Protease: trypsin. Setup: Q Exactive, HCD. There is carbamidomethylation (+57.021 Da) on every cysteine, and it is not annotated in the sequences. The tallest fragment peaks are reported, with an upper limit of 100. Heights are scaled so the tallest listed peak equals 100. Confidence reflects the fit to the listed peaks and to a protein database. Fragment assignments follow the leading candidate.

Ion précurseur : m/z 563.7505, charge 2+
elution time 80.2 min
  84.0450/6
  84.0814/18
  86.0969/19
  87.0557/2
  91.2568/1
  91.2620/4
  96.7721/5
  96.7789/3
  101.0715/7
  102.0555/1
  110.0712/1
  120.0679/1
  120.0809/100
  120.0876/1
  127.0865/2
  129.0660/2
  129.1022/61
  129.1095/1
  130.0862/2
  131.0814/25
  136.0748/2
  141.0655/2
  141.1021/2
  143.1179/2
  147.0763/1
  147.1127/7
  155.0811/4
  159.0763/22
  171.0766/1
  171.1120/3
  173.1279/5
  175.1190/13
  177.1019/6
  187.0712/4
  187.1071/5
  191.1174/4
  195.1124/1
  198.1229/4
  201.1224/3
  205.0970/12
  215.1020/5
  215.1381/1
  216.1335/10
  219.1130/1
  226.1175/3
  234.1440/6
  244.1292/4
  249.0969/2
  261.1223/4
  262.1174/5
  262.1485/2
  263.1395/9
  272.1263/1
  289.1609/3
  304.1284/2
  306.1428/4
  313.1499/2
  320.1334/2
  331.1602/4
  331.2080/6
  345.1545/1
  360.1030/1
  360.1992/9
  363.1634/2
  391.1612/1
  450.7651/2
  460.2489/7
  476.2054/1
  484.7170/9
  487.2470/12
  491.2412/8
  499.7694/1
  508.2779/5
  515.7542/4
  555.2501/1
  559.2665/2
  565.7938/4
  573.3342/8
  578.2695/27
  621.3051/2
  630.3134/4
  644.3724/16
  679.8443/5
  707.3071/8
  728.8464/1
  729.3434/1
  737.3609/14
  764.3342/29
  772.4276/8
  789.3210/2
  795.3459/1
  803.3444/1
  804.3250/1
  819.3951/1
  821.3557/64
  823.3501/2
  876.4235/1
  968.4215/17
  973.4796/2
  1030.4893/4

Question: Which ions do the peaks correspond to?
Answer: {"y1": 175.1190, "y2": 289.1609, "y3": 360.1992, "y4": 491.2412, "y5": 578.2695, "y6": 707.3071, "y7": 764.3342, "y8": 821.3557, "y9": 968.4215, "y9^2": 484.7170, "b2": 159.0763, "b3": 306.1428, "b4": 363.1634, "y8-18": 803.3444, "y8-17": 804.3250, "y9-17^2": 476.2054, "b2-18": 141.0655, "b4-18": 345.1545, "a2": 131.0814, "internal FG-28": 177.1019, "internal GE": 187.0712, "internal AF-28": 191.1174, "internal FG": 205.0970, "internal AF": 219.1130, "internal FGG": 262.1174, "internal FGGE": 391.1612, "imm(E-18)": 84.0450, "imm(N)": 87.0557, "imm(E)": 102.0555, "imm(F)": 120.0809}

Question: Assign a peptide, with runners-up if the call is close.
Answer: SAFGGESMANR (99%)

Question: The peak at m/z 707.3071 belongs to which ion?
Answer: Peak m/z 707.3071 -> y6: the last 6 residues (ESMANR), charge 1+.

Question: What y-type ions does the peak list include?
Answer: y1, y2, y3, y4, y5, y6, y7, y8 and y9.

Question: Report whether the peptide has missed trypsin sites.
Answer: No missed cleavages.

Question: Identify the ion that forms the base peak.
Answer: m/z 120.0809: imm(F), the immonium ion of phenylalanine.